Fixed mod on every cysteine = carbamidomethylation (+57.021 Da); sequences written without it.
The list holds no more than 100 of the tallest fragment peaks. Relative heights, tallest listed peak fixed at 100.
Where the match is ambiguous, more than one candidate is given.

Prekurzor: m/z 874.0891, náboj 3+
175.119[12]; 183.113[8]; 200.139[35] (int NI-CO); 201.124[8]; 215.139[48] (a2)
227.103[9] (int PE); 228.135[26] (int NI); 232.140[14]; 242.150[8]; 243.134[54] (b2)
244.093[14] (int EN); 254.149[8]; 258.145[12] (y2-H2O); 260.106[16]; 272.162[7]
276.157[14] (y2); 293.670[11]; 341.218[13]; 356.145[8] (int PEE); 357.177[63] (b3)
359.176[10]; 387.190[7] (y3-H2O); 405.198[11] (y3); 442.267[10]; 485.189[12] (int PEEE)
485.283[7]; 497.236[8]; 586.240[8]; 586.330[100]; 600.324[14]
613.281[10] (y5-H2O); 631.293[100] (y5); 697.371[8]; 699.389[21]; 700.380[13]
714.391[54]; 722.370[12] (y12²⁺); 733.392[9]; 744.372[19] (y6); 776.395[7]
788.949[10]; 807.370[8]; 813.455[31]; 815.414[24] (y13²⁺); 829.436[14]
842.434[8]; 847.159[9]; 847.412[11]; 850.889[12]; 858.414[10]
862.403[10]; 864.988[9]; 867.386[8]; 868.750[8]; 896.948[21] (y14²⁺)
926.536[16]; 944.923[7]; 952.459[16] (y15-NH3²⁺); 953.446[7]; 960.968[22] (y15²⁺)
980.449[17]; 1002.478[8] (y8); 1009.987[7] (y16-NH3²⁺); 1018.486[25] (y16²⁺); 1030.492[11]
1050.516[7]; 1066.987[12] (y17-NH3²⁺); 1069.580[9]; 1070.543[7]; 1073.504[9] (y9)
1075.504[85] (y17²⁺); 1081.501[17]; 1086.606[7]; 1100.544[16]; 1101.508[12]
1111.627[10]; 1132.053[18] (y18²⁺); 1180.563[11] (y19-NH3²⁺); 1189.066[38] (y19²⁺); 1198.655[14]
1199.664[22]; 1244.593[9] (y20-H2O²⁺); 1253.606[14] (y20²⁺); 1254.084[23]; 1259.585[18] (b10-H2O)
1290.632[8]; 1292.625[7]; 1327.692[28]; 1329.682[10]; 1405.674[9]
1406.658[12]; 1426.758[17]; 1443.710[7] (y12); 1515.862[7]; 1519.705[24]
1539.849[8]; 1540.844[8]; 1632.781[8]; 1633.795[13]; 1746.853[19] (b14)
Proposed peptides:
* IENINDQYWTLRAEEIPEEEK with an M+1 precursor (confidence 90%)
PTMs: none; Elemental formula: C115H175N29O41; Explained intensity: 48%; Backbone bonds with an ion: 16 of 20; Order not shown by the fragments: T10-R12, P17-E18, E20-K21

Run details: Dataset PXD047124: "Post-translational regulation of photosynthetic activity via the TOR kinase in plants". The biological material was derived from Nicotiana benthamiana. Experimental condition: material: leaf; treatment: vehicle (DMSO). The peptides result from digestion with trypsin. How were the spectra acquired? On Q Exactive, using HCD.